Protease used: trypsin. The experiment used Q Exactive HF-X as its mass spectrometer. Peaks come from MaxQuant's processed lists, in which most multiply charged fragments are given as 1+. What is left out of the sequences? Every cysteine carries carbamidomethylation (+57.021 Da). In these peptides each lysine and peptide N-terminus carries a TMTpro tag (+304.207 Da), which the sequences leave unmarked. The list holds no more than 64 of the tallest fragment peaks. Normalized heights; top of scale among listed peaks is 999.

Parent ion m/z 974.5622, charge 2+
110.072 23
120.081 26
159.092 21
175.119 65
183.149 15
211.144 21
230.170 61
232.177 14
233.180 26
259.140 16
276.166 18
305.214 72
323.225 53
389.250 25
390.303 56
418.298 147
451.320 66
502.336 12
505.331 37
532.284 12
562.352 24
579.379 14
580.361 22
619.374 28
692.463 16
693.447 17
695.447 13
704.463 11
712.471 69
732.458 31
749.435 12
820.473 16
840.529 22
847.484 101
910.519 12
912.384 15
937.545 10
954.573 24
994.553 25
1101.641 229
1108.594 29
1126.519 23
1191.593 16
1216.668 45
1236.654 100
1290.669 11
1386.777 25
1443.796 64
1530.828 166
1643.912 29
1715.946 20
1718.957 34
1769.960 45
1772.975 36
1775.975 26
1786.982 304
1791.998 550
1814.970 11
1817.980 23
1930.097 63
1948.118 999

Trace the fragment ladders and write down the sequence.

Precursor record: m/z 974.5622 | charge 2+ | neutral mass 1947.110 Da.

y ladder, read from the C-terminal end, beginning with water plus a proton (19.018):
y1 175.119: +156.101 = R
y2 276.166: +101.047 = T
y3 389.250: +113.084 = L/I
y4 502.336: +113.086 = L/I
y6 712.471: +210.135 = perhaps L/I + P (order unknown)
y7 840.529: +128.058 = Q
y8 954.573: +114.044 = N
y9 1101.641: +147.068 = F
y10 1216.668: +115.027 = D
y12 1386.777: +170.109 = perhaps A + V, or G + L/I (order unknown)
y13 1443.796: +57.019 = G
y14 1530.828: +87.032 = S
End of the y ladder to MH+: 417.29 = L/I with the terminal +304.21

b series, N-terminal residue first, counted from a proton (1.007):
b1 418.298: +417.291 = L/I with the terminal +304.21
b2 505.331: +87.033 = S
b3 562.352: +57.021 = G
b4 619.374: +57.022 = G
b5 732.458: +113.084 = L/I
b6 847.484: +115.026 = D
b7 994.553: +147.069 = F
b8 1108.594: +114.041 = N
b9 1236.654: +128.060 = Q

These singly charged ions give only part of the sequence: LSGGLDFNQ(210.135 Da)LLTR. Read L as L or I.

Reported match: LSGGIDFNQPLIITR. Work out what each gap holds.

The gap of 210.135 is PL, calculated 210.137.
Whole peptide: calculated 1947.111 Da, measured 1947.110.

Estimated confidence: 99%
Peak annotations:
immonium F 120.08
y1 175.12
y2-NH3 259.14
y2 276.17
intact tag 305.21
y3 389.25
a1 390.30
b1 418.30
y4 502.34
b2 505.33
b3 562.35
b4 619.37
y6-NH3 695.45
a5 704.46
y6 712.47
b5 732.46
y7 840.53
b6 847.48
y8-NH3 937.55
y8 954.57
b7 994.55
y9 1101.64
b8 1108.59
y10 1216.67
b9 1236.65
y12 1386.78
y13 1443.80
y14 1530.83
prec 1948.12